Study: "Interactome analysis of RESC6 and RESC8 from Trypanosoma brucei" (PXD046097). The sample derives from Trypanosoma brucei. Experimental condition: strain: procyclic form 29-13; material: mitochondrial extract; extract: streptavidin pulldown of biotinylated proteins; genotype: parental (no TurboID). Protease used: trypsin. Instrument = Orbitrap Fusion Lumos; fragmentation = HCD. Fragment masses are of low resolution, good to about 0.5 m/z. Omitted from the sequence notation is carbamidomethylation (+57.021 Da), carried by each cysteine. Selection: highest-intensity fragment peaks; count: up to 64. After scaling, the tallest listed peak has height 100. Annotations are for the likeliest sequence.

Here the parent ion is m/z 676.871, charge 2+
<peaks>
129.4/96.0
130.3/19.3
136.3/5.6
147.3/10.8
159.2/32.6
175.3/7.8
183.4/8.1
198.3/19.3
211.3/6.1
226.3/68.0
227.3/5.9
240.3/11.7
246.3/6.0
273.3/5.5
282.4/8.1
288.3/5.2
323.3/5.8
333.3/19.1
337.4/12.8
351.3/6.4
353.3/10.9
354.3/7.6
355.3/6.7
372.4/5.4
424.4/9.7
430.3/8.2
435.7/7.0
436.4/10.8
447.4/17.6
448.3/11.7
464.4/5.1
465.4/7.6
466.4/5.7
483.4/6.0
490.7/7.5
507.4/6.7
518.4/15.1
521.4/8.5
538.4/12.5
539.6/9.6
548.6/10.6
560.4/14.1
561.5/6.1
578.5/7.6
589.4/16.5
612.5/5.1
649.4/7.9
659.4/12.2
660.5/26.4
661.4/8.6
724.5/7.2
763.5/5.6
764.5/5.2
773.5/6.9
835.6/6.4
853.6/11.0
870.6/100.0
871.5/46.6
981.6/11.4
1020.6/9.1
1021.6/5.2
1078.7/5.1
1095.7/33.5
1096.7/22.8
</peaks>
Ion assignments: 147.3 y1+ +K | 333.3 y2+ +W | 447.4 y3+ +N | 518.4 y4+ +A | 589.4 y5+ +A | 660.5 y6+ +A | 773.5 y7+ +I | 870.6 y8+ +P | 1095.7 y10+ +PQ | 548.6 y10++ | 612.5 y11++ +K | 355.3 b3+ +(+42.01)-SKP | 483.4 b4+ +Q | 835.6 b8+ | 1020.6 b10+ +AN | 430.3 y3-NH3+ | 853.6 y8-NH3+ | 981.6 y9-NH3+ | 1078.7 y10-NH3+ | 240.3 b2-H2O+ | 337.4 b3-H2O+ | 465.4 b4-H2O+ | 159.2 Imm-W | 661.4 y6+ 13C | 871.5 y8+ 13C | 1021.6 b10+ 13C | 1096.7 y10+ 13C
Likeliest peptide: (+42.01)-SKPQPIAAANWK
Confidence: firm, 98%
Share of listed intensity explained: 51%; Backbone bonds with an ion: 11 of 11; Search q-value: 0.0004; Source protein: Triosephosphate isomerase, glycosomal (P04789); Position in protein: 2-13; Organism: Trypanosoma brucei; Measured neutral mass: 1351.727 Da; Order taken from the database: none